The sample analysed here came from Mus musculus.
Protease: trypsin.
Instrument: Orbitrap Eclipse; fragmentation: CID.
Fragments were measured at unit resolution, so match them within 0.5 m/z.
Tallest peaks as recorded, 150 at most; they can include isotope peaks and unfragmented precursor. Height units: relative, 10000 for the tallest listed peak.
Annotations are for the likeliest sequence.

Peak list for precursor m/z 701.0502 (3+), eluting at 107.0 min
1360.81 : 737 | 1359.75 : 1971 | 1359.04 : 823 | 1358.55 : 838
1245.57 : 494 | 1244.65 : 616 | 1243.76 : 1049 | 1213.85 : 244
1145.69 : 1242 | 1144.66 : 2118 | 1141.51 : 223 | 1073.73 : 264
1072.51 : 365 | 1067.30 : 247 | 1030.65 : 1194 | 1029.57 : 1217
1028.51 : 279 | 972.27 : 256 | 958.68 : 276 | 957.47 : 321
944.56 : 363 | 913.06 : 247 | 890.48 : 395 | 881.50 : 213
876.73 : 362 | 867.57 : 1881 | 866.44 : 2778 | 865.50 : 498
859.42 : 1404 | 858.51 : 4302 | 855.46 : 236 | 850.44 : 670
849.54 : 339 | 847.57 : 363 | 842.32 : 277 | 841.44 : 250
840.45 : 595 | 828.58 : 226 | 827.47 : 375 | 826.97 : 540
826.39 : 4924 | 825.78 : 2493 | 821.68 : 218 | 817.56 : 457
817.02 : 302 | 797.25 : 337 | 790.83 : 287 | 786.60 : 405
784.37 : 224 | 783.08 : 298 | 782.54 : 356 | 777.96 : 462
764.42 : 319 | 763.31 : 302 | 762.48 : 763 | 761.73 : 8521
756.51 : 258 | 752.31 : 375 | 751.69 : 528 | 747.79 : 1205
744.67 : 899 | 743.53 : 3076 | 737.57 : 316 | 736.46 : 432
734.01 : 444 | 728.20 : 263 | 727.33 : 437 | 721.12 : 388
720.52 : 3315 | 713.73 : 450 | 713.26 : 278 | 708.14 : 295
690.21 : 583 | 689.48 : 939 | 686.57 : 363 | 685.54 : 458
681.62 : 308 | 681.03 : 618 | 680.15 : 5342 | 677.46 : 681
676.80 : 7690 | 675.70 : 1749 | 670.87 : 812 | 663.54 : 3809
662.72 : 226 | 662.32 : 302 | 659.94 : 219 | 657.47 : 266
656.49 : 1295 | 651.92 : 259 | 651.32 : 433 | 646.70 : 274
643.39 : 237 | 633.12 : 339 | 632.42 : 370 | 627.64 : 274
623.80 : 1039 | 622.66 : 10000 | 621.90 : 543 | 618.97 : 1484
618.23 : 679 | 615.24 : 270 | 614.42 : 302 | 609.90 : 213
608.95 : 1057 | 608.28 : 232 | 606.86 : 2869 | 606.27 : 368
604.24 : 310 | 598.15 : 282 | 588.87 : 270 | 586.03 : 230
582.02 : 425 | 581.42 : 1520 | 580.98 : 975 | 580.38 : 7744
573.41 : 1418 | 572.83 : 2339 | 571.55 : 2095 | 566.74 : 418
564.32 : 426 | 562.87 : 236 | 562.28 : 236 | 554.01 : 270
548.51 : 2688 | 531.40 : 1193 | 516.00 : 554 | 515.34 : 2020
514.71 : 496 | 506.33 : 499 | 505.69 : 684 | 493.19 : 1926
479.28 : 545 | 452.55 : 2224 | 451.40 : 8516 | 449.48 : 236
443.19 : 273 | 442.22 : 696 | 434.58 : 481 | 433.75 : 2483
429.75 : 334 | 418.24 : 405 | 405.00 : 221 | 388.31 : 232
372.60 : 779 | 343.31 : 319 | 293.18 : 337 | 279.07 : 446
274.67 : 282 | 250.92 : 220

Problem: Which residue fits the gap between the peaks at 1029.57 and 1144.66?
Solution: The observed gap, 115.09, agrees with the residue mass of aspartate (D), 115.03.

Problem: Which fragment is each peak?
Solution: 451.40 y1 +K(tmtpro) | 580.38 y2 +E | 743.53 y3 +Y | 858.51 y4 +D | 957.47 y5 +V | 1072.51 y6 +D | 531.40 b2 +(tmtpro)-LL | 632.42 b3 +T | 866.44 b5 +AY | 1029.57 b6 +Y | 515.34 b6 2+ | 1144.66 b7 +D | 572.83 b7 2+ | 1243.76 b8 +V | 622.66 b8 2+ | 680.15 b9 2+ +D | 761.73 b10 2+ +Y | 826.39 b11 2+ +E | 840.45 y4-H2O | 685.54 b4-H2O | 670.87 b9-H2O 2+ | 452.55 y1 M+1 | 744.67 y3 M+1 | 859.42 y4 M+1 | 867.57 b5 M+1 | 1145.69 b7 M+1 | 1244.65 b8 M+1

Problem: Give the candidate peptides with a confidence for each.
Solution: (tmtpro)-LLTAYYDVDYEK(tmtpro), 99%

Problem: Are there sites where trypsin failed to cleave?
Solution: Missed cleavages: none.

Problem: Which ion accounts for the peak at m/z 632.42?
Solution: At m/z 632.42: b3, corresponding to the first 3 residues (LLT), charge 1+.

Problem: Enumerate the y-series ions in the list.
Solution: y1, y2, y3, y4, y5 and y6.

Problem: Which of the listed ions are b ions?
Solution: b2, b3, b5, b6, b7, b8, b9, b10 and b11.